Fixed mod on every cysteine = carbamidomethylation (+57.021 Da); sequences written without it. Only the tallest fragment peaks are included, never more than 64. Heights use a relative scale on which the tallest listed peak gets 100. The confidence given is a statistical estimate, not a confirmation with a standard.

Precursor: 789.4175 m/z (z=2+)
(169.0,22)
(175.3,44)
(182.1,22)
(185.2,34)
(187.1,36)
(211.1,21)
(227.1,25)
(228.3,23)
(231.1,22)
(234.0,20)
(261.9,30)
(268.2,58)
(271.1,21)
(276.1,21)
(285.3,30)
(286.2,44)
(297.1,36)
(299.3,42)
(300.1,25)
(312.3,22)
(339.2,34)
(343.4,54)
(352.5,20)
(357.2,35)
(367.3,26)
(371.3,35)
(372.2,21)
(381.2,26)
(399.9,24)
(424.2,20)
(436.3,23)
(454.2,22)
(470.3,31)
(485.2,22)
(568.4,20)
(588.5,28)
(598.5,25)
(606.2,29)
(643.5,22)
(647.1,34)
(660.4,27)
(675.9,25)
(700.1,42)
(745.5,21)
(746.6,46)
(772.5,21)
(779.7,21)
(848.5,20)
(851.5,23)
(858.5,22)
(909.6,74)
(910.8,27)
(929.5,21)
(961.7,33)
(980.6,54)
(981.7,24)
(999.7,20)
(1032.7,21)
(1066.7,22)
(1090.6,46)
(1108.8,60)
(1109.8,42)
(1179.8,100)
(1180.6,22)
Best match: ALTLAQAYGSEAVQR
Confidence: 99%
Mods: none; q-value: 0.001; From protein: Uncharacterized protein (DR_A0369, Q9RYE9); Location: 256-270; Protein's organism: Deinococcus radiodurans; Measured neutral mass: 1576.820 Da; Residues the ladder does not order: A1-L2, G9-Q14
Identified fragments: y1+ (175.3) | b2+ (185.2) | b3-H2O+ (268.2) | y2-H2O+ (285.3) | b3+ (286.2) | b4-H2O+ (381.2) | b5+ (470.3) | b6+ (598.5) | y12++ (647.1) | y7+ (746.6) | y8+ (909.6) | y8+ iso1 (910.8) | y9+ (980.6) | y9+ iso1 (981.7) | y10+ (1108.8) | y10+ iso1 (1109.8) | y11+ (1179.8) | y11+ iso1 (1180.6)

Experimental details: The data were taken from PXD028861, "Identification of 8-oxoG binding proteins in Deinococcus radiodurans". Taxonomy: Deinococcus radiodurans R1 = ATCC 13939 = DSM 20539. Conditions of this sample: strain: R1 (ATCC 13939); material: whole-cell lysate; genotype: wild type; treatment: 8-oxoG-modified RNA bait; medium: TGY; time: harvested at OD600 0.8; extract: RNA affinity pull-down eluate. For digestion, trypsin was used. MS2 fragmentation method: HCD. Low-resolution MS/MS; allow 0.5 m/z on fragment masses.